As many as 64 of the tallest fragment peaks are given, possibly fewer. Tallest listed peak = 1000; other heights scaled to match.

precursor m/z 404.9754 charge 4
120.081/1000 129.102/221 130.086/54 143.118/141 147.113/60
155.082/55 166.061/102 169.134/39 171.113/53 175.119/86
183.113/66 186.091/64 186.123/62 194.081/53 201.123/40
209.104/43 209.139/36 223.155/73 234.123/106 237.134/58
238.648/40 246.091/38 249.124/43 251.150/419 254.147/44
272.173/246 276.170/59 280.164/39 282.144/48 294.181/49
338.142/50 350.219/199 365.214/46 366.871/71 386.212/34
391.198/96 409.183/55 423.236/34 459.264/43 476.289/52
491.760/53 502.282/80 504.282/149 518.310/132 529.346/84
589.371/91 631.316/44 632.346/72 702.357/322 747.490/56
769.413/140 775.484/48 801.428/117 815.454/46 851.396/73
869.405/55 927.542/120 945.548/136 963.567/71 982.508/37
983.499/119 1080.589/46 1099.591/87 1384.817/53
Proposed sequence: FKDIIQAVAEHAFK, secure
Modifications: none; Precursor error: +0.2 ppm; From protein: Phosphoinositide phospholipase C (NEMVEDRAFT_v1g114299, A7SDH9); Organism: Nematostella vectensis; Neutral mass: 1615.872 Da; Order taken from the database: F1-K2, I5-A7
Annotated peaks: immonium F at 120.081, y6 at 702.357, y1-H2O at 129.102, b4 at 504.282, y9-NH3 at 983.499, y7 at 801.428, b3 at 391.198, y4 at 502.282, y3(2+) at 183.113, y1 at 147.113, b2 at 276.170, internal AEHA at 409.183, y1-NH3 at 130.086, y9-H2O(2+) at 491.760, a4 at 476.289, y2 at 294.181, y5 at 631.316, y9-H2O at 982.508

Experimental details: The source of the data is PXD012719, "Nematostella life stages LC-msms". Taxon: Nematostella vectensis. Digestion of the proteins employed trypsin. Acquired on Q Exactive. The peak lists were processed by MaxQuant, which moves fragments of known charge to their 1+ m/z.